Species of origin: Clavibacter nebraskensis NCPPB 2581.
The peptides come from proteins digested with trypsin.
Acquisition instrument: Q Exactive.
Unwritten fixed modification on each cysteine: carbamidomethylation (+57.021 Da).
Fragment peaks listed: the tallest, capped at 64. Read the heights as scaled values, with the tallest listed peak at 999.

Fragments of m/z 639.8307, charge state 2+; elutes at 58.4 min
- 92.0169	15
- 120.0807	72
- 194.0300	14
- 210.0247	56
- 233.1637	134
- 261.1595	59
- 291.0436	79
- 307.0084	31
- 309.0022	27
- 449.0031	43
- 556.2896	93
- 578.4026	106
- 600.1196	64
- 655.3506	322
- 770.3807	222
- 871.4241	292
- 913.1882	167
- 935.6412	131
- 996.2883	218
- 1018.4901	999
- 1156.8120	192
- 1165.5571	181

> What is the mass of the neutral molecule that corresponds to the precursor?
Neutral mass: 1277.647 Da; formula: (m/z − 1.00728) × 2.

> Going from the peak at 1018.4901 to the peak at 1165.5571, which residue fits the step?
Taking the difference yields 147.0670, in agreement with phenylalanine (F), residue mass 147.0684.

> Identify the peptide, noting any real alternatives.
LFFTDVAFYR
Reliability: 0.99
Alternatives: n/a

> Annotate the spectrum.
[(655.3506, "y5"), (770.3807, "y6"), (871.4241, "y7"), (1018.4901, "y8"), (1165.5571, "y9"), (261.1595, "b2"), (233.1637, "a2"), (120.0807, "imm. F")]

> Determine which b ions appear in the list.
b2.

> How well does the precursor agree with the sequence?
The deviation from the calculated m/z of 639.8295 is +1.9 ppm.

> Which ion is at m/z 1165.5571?
You are looking at y9 at m/z 1165.5571, which corresponds to the last 9 residues (FFTDVAFYR), charge 1+.